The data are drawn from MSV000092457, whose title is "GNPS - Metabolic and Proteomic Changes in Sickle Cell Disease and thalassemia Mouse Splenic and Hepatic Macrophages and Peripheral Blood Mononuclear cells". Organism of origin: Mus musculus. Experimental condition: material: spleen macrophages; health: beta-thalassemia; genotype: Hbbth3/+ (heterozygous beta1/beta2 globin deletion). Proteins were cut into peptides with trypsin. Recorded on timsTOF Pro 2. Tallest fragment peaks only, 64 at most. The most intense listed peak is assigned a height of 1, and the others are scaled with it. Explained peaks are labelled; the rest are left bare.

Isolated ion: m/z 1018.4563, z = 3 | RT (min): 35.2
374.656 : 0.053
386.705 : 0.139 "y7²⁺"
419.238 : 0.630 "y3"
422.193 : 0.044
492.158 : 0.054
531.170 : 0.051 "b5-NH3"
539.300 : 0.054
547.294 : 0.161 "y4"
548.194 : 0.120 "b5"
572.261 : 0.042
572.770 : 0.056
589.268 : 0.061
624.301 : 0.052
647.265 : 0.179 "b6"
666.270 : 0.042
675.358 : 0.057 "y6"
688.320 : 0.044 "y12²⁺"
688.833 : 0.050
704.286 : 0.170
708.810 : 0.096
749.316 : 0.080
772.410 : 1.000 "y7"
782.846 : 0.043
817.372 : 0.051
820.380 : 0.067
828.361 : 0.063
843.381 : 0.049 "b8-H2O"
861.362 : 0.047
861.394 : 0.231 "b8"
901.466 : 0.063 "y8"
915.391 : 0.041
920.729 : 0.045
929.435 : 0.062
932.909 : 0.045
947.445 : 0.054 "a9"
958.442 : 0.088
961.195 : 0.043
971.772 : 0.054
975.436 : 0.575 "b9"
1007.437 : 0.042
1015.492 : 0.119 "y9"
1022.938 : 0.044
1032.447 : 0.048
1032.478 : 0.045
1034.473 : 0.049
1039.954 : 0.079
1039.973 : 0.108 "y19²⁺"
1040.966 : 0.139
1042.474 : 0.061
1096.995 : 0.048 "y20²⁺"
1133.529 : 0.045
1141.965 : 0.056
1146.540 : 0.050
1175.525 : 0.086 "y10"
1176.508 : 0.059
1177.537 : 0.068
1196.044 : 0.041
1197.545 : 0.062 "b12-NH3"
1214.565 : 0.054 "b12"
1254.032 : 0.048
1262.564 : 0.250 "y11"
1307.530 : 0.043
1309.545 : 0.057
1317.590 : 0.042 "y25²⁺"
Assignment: QC(+57.02)MGAVTLNPAADSFDISC(+57.02)NEPGAQPFR (98%)
Modifications: carbamidomethylation on C2 and carbamidomethylation on C19; Elemental formula: C128H197N37O44S3; Share of listed intensity explained: 62%; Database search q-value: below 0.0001; Protein: Cathelicidin antimicrobial peptide (Camp, P51437); Order not shown by the fragments: Q1-M3, G4-A5, T7-L8, P10-A12, D13-D16, G23-A24, P26-R28